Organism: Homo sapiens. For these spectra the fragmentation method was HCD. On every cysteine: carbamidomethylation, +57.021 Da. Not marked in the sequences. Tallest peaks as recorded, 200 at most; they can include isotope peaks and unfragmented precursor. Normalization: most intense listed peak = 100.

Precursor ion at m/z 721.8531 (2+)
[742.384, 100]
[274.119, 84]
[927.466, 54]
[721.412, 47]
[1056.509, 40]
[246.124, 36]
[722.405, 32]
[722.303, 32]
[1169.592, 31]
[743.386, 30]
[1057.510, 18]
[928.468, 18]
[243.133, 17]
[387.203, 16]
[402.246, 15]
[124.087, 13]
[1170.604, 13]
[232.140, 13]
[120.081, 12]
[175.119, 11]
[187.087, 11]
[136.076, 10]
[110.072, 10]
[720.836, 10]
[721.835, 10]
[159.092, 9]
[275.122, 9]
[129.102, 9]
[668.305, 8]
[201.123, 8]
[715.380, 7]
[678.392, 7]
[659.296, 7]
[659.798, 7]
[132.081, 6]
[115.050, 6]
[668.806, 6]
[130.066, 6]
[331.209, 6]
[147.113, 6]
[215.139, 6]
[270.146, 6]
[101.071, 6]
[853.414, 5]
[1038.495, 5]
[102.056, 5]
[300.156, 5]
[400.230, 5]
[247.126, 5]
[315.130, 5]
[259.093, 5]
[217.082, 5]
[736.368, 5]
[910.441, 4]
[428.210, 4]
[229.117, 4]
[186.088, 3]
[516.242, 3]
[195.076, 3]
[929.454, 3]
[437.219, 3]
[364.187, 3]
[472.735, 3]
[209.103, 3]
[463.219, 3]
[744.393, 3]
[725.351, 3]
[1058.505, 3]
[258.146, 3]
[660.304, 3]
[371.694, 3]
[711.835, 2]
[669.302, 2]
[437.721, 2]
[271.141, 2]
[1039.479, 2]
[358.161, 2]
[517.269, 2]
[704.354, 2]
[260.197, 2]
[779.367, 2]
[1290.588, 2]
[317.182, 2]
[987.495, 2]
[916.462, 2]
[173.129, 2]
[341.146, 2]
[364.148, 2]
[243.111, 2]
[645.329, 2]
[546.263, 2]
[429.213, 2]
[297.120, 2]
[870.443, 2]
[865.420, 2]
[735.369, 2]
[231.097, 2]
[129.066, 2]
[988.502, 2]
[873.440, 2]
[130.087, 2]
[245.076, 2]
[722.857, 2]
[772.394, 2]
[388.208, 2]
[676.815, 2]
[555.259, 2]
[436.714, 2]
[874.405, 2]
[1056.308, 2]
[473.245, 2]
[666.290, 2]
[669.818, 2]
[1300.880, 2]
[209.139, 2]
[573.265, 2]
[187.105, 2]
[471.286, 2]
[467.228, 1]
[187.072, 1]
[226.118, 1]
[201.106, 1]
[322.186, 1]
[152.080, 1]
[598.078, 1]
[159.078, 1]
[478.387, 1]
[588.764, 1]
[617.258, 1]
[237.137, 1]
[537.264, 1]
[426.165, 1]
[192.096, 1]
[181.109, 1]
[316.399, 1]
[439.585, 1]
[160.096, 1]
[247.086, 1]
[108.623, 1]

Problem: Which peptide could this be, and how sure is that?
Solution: SWLEGQPQDAVGR
Match probability: 99%
Alternative assignments: none

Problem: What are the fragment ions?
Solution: 101.071 Q immonium, 102.056 E immonium, 159.078 int(EG-CO), 159.092 W immonium, 160.096 W immonium 13C, 175.119 y1, 186.088 int(GQ), 187.072 int(EG), 215.139 int(LE-CO), 226.118 int(QP), 232.140 y2, 243.133 int(LE), 246.124 a2, 247.126 a2 13C, 274.119 b2, 275.122 b2 13C, 297.120 int(EGQ-H2O), 300.156 int(LEG), 315.130 int(EGQ), 331.209 y3, 341.146 int(PQD), 371.694 y7++, 387.203 b3, 388.208 b3 13C, 402.246 y4, 429.213 int(WLE), 516.242 b4, 517.269 y5, 555.259 b5-H2O, 573.265 b5, 645.329 y6, 725.351 y7-NH3, 742.384 y7, 743.386 y7 13C, 744.393 y7 13C2, 853.414 y8-NH3, 870.443 y8, 910.441 y9-NH3, 927.466 y9, 928.468 y9 13C, 1038.495 y10-H2O, 1039.479 y10-NH3, 1056.509 y10, 1057.510 y10 13C, 1058.505 y10 13C2, 1169.592 y11, 1170.604 y11 13C

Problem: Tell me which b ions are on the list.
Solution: b2, b3, b4 and b5.

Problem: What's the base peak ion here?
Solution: m/z 742.384: y7, the last 7 residues (PQDAVGR), charge 1+.

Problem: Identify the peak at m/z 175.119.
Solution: For m/z 175.119, the assignment is y1: the last residue (R), charge 1+.